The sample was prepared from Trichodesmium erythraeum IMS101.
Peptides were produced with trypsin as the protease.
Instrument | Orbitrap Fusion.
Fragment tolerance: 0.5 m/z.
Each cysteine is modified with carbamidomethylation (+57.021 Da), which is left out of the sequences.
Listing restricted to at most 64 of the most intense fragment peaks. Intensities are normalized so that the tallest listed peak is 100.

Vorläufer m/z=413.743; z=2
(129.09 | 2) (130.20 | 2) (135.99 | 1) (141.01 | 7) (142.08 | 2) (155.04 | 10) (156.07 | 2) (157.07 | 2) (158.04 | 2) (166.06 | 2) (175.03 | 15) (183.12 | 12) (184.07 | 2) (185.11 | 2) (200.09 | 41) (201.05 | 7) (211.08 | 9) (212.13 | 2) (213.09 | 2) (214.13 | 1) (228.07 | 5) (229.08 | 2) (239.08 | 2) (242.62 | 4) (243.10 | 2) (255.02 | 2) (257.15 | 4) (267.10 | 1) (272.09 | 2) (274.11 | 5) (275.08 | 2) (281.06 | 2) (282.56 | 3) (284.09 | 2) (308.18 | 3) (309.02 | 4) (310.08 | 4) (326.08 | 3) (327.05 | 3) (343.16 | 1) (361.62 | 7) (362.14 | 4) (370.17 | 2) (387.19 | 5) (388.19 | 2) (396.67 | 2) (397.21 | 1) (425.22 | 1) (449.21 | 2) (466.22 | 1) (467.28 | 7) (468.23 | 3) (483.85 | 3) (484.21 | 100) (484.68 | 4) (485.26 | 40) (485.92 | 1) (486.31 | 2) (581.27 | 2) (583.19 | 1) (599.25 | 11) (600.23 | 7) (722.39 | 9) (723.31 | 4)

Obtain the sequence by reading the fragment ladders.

The precursor ion (m/z 413.743, charge 2+) has a neutral mass of 825.471 Da.

With water plus a proton (19.018) as the starting point, the y ladder from the C-terminus reads:
y1 175.03: +156.01 = R
y2 274.11: +99.08 = V
y3 387.19: +113.08 = L/I
y4 484.21: +97.02 = P
y5 599.25: +115.04 = D
Gap between the last y ion and the whole peptide (MH+): 227.23 = a gap that may be A + R, or K/Q + V, or L/I + N (this step gives no order)

Combined: <227.23>DPLVR. These steps give only the mass of each gap. Any L could be I.

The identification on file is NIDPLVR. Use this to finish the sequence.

Gap 227.23 -> NI (227.127)
Calculated mass 825.471 Da; observed 825.471 Da.

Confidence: high, 99%
Labelled peaks: y(1) (175.03), y(2) (274.11), y(3) (387.19), y(4) (484.21), y(4)(2+) (242.62), y(5) (599.25), b(2) (228.07), y(1)-NH3 (158.04), y(2)-NH3 (257.15), y(4)-NH3 (467.28), b(2)-NH3 (211.08), b(3)-NH3 (326.08), a(2) (200.09), y(4)-NH3 isotope (468.23)